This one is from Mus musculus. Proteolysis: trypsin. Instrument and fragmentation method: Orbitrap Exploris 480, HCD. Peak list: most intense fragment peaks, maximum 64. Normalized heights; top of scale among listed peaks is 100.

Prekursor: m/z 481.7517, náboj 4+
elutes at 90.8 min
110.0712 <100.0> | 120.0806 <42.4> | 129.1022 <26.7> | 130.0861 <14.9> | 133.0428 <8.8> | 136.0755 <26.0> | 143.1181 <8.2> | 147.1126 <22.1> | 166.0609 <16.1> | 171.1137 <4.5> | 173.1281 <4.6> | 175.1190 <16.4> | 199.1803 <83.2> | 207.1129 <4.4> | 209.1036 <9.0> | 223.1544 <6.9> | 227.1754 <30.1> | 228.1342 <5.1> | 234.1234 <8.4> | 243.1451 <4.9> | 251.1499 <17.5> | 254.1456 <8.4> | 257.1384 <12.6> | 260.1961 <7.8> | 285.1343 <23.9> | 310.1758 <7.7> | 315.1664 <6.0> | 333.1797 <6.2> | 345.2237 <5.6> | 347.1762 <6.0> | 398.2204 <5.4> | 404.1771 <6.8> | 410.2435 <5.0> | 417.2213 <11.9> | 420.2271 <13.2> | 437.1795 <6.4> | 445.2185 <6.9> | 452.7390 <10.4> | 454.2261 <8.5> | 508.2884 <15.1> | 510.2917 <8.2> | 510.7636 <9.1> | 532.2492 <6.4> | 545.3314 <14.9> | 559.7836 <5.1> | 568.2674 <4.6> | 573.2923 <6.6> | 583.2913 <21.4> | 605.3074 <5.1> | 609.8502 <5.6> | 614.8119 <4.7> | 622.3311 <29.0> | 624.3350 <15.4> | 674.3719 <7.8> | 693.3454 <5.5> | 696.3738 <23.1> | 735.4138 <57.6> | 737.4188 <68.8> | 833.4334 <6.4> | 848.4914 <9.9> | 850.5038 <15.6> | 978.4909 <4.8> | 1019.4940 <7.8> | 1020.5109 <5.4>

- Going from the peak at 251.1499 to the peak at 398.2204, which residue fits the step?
  The residue mass of phenylalanine (F) is 147.0684, which matches the gap of 147.0705.

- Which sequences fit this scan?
  IHFHTGLVDAHLYC[+57.0215]LK (confident)

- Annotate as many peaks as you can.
  110.0712 is imm(H), 120.0806 is imm(F), 129.1022 is y1-H2O, 130.0861 is y1-NH3, 133.0428 is imm(C(cam)), 136.0755 is imm(Y), 147.1126 is y1, 223.1544 is a2, 251.1499 is b2, 260.1961 is y2, 347.1762 is b6 2+, 398.2204 is b3, 417.2213 is y6 2+, 420.2271 is y3, 452.7390 is y7 2+, 510.7636 is b9 2+, 559.7836 is y9 2+, 583.2913 is y4, 614.8119 is b11 2+, 693.3454 is b6, 696.3738 is y5, 833.4334 is y6, 1019.4940 is y8
Probable co-eluting peptide: LIINSLYK (2+, m/z 482.30): 227.1754 is b2, 310.1758 is y2, 510.2917 is y4, 624.3350 is y5, 737.4188 is y6, 850.5038 is y7